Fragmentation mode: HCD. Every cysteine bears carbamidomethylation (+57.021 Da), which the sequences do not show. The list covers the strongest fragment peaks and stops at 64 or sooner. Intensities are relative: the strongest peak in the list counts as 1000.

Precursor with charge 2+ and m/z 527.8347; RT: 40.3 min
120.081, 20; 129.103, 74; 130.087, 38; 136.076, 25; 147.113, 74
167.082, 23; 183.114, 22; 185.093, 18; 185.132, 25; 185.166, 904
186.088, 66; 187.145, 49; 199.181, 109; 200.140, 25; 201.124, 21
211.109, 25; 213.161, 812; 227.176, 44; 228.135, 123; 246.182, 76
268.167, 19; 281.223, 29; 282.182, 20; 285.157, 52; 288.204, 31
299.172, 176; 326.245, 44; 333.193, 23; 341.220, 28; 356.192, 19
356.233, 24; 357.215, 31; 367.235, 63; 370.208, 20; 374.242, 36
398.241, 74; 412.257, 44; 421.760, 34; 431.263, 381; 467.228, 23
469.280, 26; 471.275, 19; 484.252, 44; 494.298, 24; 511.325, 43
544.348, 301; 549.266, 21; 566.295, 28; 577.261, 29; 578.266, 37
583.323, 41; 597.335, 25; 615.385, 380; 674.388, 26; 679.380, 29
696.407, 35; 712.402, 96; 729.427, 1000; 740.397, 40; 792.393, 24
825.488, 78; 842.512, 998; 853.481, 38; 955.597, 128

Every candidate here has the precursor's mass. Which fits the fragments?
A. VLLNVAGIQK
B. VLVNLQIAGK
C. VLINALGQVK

Which one? C, VLINALGQVK.

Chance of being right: 99%
Fragment assignments: y1-H2O (129.10), y1-NH3 (130.09), y1 (147.11), a2 (185.17), int(NA) (186.09), int(LI-CO) (199.18), int(IN-CO) (200.14), b2 (213.16), int(LI) (227.18), int(IN) (228.14), y2 (246.18), int(GQV) (285.16), int(INA) (299.17), b3 (326.25), int(LIN) (341.22), int(NALG) (356.19), y3-H2O (356.23), y3-NH3 (357.22), int(ALGQ) (370.21), y3 (374.24), int(LGQV) (398.24), int(LINA) (412.26), y8++ (421.76), y4 (431.26), b5-NH3 (494.30), b5 (511.33), y5 (544.35), y6 (615.39), y7-NH3 (712.40), y7 (729.43), y8-NH3 (825.49), y8 (842.51), y9 (955.60)